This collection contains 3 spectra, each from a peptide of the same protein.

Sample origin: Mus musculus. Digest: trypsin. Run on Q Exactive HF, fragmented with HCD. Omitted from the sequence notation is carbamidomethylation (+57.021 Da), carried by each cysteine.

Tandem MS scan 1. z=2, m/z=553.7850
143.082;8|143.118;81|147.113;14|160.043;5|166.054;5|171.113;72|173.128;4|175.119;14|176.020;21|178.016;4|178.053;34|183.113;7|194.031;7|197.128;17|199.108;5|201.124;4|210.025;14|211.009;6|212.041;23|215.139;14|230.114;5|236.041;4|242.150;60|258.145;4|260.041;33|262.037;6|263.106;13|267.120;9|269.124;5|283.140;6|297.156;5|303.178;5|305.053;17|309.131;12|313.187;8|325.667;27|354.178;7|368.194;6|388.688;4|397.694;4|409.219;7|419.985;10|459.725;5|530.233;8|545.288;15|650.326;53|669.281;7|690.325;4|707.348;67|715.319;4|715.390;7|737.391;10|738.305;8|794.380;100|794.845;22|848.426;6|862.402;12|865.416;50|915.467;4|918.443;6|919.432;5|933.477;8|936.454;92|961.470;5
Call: AVAASGPGSSFR
Certainty: almost certain, 99%
What each peak is: y8 at 794.380; y10 at 936.454; a2 at 143.118; b2 at 171.113; y7 at 707.348; b3 at 242.150; y6 at 650.326; y9 at 865.416; y6++ at 325.667; y1 at 175.119; b4 at 313.187; internal-AA at 143.082; y7++ at 354.178; y3 at 409.219; y10-H2O at 918.443; y10-H2O++ at 459.725; y10-NH3 at 919.432; internal-AAS at 230.114; y7-NH3 at 690.325; y8++ at 397.694; y8-H2O++ at 388.688

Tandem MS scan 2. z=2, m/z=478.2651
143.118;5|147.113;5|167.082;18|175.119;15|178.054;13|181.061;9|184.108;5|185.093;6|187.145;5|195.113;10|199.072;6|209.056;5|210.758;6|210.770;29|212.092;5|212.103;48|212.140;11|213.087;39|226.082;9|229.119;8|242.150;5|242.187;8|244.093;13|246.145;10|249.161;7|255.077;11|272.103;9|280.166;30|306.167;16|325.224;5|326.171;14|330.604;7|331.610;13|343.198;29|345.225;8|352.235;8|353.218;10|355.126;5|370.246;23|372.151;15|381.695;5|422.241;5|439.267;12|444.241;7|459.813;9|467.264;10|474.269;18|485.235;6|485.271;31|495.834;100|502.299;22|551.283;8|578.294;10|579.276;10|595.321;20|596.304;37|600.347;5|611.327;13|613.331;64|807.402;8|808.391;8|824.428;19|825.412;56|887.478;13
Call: KLQDQPNI
Certainty: almost certain, 99%
What each peak is: b5 at 613.331; b5-NH3 at 596.304; b4 at 485.271; y3 at 343.198; b3 at 370.246; b5-H2O at 595.321; b7 at 824.428; internal-QDQ at 372.151; y3-NH3 at 326.171; y2 at 246.145; b4-H2O at 467.264; b3-NH3 at 353.218; b7-NH3 at 807.402; b2 at 242.187; y2-NH3 at 229.119; b3-H2O at 352.235; internal-LQDQ at 485.235

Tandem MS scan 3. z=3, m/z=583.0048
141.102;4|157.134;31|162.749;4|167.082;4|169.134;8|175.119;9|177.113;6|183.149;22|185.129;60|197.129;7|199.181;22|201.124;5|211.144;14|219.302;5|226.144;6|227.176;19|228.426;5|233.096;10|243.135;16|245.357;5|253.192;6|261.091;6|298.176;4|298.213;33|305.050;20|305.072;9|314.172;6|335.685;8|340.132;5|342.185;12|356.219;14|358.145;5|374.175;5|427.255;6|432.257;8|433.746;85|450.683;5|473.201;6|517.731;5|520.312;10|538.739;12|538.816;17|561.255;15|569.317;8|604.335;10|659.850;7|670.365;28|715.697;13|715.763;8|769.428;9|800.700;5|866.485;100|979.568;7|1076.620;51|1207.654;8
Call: IALLEMPLPVTHSAVR
Certainty: almost certain, 99%
What each peak is: y8 at 866.485; y8++ at 433.746; b2 at 185.129; y10 at 1076.620; b3 at 298.213; a2 at 157.134; y6 at 670.365; internal-PL-CO at 183.149; internal-LL-CO at 199.181; internal-LL at 227.176; y10++ at 538.816; internal-LE at 243.135; internal-PL at 211.144; internal-LLE at 356.219; internal-MPL at 342.185; y11++ at 604.335; internal-EM-CO at 233.096; y1 at 175.119; y7 at 769.428; y6++ at 335.685; y4 at 432.257; y5 at 569.317; internal-PV-CO at 169.134; y11 at 1207.654; internal-PV at 197.129; y9 at 979.568; y12-H2O++ at 659.850; internal-ALLE at 427.255; internal-EM at 261.091; internal-VT at 201.124; internal-EMP at 358.145; internal-LEM at 374.175; internal-EMP-H2O at 340.132; internal-PVT at 298.176

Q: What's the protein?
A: Pregnancy zone protein (Pzp, Q61838).

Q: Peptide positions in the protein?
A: AVAASGPGSSFR (707-718), IALLEMPLPVTHSAVR (1120-1135), KLQDQPNI (1417-1424).

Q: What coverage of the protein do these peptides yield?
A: The sequence coverage is 36 of 1495 residues, equal to 2%.